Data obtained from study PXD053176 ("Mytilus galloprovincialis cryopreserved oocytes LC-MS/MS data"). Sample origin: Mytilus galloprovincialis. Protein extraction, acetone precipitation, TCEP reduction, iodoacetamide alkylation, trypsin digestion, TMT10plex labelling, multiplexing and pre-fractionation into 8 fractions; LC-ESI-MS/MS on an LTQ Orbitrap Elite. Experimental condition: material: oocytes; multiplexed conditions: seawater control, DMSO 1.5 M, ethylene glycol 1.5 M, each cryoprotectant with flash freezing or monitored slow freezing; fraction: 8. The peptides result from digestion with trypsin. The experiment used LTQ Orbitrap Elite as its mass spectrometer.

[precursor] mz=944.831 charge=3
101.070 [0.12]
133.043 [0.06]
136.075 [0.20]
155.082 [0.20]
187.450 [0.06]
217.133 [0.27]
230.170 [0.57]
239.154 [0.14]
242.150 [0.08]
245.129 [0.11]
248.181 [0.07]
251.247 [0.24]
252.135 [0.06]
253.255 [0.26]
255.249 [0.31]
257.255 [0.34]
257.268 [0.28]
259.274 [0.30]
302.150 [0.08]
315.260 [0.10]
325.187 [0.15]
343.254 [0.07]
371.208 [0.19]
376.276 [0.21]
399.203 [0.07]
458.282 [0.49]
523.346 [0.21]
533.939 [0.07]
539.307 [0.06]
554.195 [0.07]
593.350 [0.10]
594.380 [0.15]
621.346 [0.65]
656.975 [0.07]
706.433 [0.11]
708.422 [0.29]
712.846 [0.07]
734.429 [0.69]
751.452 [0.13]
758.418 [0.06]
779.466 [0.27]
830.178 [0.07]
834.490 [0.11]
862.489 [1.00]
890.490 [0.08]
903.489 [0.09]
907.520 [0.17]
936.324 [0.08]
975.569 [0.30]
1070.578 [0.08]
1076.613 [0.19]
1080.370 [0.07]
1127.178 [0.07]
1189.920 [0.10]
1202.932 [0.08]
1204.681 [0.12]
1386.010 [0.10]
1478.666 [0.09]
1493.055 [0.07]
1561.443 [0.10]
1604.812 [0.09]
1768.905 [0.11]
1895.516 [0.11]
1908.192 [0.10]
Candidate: [TMT6plex]-LDYLQITQC[Carbamidomethyl]PGPFYQANAFK[TMT6plex]
Assignment confidence: 0.99
Other contenders: none
Modifications: a TMT 6/10/11-plex tag on the N-terminus, carbamidomethylation on C9 and a TMT 6/10/11-plex tag on K20; Elemental formula: C126[13C]8H200N28[15N]2O35S; Matched intensity: 63%; Taxon: Mytilus galloprovincialis; Neutral mass: 2831.471 Da; Stretches of unproven order: C9-F13
Ions assigned:
imm. Q 101.070
imm. C(cam) 133.043
imm. Y 136.075
internal PG 155.082
internal PF-CO 217.133
tag ion 230.170
internal LQ 242.150
internal PF 245.129
internal PGP 252.135
internal GPF 302.150
a1 315.260
b1 343.254
y1 376.276
internal PGPF 399.203
b2 458.282
y2 523.346
a3 593.350
y3 594.380
b3 621.346
a4 706.433
y4 708.422
b4 734.429
y5 779.466
a5 834.490
b5 862.489
y6-NH3 890.490
y6 907.520
b6 975.569
y7 1070.578
b7 1076.613
b8 1204.681